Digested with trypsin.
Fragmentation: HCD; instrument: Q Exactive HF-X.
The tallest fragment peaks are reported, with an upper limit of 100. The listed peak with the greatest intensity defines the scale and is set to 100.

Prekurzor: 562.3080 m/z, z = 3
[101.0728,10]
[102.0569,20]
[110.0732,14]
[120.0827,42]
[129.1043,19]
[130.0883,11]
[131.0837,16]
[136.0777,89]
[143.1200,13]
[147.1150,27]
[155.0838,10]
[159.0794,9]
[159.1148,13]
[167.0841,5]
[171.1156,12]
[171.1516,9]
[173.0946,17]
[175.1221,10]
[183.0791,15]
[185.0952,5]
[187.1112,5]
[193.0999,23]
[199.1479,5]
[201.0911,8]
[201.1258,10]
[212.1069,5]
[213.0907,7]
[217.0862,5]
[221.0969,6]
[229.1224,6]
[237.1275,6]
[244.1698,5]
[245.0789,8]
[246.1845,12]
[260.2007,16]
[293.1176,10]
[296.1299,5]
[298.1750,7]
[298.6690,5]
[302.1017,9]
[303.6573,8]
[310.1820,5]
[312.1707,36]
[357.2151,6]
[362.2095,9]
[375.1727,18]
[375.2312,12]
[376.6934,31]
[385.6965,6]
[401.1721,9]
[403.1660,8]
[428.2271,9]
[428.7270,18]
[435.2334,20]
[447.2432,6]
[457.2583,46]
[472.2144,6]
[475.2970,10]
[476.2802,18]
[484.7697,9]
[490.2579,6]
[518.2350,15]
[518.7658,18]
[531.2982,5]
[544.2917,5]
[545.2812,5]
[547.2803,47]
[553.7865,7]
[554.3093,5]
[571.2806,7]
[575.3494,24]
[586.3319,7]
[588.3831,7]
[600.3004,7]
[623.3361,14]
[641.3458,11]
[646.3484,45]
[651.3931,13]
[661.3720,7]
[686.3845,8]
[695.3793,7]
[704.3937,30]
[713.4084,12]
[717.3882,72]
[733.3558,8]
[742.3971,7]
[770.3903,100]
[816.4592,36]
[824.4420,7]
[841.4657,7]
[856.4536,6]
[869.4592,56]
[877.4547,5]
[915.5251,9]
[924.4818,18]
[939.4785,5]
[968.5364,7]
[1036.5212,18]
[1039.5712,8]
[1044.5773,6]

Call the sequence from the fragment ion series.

At charge 3+, a precursor m/z of 562.3080 gives a neutral mass of 1683.902 Da.

Beginning at water plus a proton (19.018), read the y ions from the C-terminus:
y1 147.1150: +128.0972 = K
y2 246.1845: +99.0695 = V
y3 375.2312: +129.0467 = E
y4 490.2579: +115.0267 = D
y5 547.2803: +57.0224 = G
y6 646.3484: +99.0681 = V
y7 717.3882: +71.0398 = A
y8 816.4592: +99.0710 = V
y9 915.5251: +99.0659 = V
y10 1044.5773: +129.0522 = E
Whole peptide (MH+) minus the last y ion: 640.33 = residues not identified by this step

b-ion ladder, read starting at the N-terminus, from a single proton (1.007):
b 457.2583: +456.2510 = residues not identified by this step
b 554.3093: +97.0510 = P
b 641.3458: +87.0365 = S
b 770.3903: +129.0445 = E
b 869.4592: +99.0689 = V
b 968.5364: +99.0772 = V
b 1039.5712: +71.0348 = A

Partial sequence: <456.2510>PSEVVAVGDEVK.

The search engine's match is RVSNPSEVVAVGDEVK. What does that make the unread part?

Gap 456.2510 -> RVSN (456.244)
Calculated mass 1683.879 Da; observed 1683.902 Da.

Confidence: high
Peak identities: 102.0569 immonium E; 120.0827 b2-NH3++; 129.1043 y1-H2O; 130.0883 y1-NH3; 143.1200 int. VA-CO; 147.1150 y1; 159.1148 int. VS-CO; 167.0841 int. PS-H2O; 171.1156 int. VA; 171.1516 int. VV-CO; 185.0952 int. PS; 187.1112 int. VS; 199.1479 int. VV; 201.1258 int. EV-CO; 212.1069 int. NP; 217.0862 int. SE; 229.1224 int. EV; 245.0789 int. DE; 246.1845 y2; 302.1017 int. GDE; 312.1707 b6-H2O++; 357.2151 y3-H2O; 375.2312 y3; 376.6934 b7-H2O++; 385.6965 b7++; 401.1721 int. VGDE; 435.2334 b8++; 457.2583 b4; 484.7697 b9++; 490.2579 y4; 547.2803 y5; 554.3093 b5; 623.3361 b6-H2O; 641.3458 b6; 646.3484 y6; 717.3882 y7; 742.3971 a7; 770.3903 b7; 816.4592 y8; 841.4657 a8; 869.4592 b8; 915.5251 y9; 968.5364 b9; 1039.5712 b10; 1044.5773 y10
Likely interfering peptide: EAGYEVTDLK (2+), giving 201.0911 b2; 260.2007 y2; 476.2802 y4; 575.3494 y5; 704.3937 y6; 924.4818 y8